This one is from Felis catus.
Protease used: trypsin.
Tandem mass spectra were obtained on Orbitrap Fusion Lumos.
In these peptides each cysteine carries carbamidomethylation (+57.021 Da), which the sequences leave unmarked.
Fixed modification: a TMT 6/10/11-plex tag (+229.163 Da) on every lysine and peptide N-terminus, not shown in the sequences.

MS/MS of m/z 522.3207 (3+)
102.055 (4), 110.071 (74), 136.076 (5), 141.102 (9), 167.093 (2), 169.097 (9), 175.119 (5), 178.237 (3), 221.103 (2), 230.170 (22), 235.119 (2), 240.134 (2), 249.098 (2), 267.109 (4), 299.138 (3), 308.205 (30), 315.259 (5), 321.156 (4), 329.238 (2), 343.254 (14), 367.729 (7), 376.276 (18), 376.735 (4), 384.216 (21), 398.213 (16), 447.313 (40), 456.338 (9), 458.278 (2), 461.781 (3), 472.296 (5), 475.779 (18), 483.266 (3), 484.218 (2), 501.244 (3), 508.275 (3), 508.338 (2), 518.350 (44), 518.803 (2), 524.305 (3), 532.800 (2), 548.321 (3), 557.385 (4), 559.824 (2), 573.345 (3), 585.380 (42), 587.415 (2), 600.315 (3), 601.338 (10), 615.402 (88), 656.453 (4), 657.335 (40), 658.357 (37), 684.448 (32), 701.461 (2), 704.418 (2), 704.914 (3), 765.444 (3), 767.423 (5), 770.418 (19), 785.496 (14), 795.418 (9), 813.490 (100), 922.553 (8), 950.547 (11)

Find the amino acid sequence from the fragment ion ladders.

A precursor at m/z 522.3207 with charge 3+ means a neutral mass of 1563.940 Da.

y ions: C-terminus first, starting mass water plus a proton (19.018):
y1 376.276: +357.258 = K(+229.16)
y2 447.313: +71.037 = A
y3 518.350: +71.037 = A
y4 615.402: +97.052 = P
From the last y ion up to MH+: 949.55 = a gap that this step does not resolve

b ions in order from the N-terminus, measured from a proton (1.007):
b1 343.254: +342.247 = L/I with the terminal +229.16
b2 456.338: +113.084 = L/I
b3 585.380: +129.042 = E
b4 684.448: +99.068 = V
b5 813.490: +129.042 = E
b6 950.547: +137.057 = H

The peptide in the match is LLEVEHPAAK, at 1563.939 Da by calculation. Note that the steps do not separate L from I.

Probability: 99%
Matched peaks:
mz,ion
102.055,imm. E
110.071,imm. H
141.102,int. PA-CO
169.097,int. PA
230.170,whole tag
235.119,int. HP
240.134,int. PAA
249.098,int. EH-H2O
267.109,int. EH
308.205,y4++
315.259,a1
343.254,b1
376.276,y1
376.735,y5++
447.313,y2
456.338,b2
475.779,b6++
518.350,y3
524.305,b7++
557.385,a3
559.824,b8++
585.380,b3
615.402,y4
656.453,a4
684.448,b4
785.496,a5
813.490,b5
922.553,a6
950.547,b6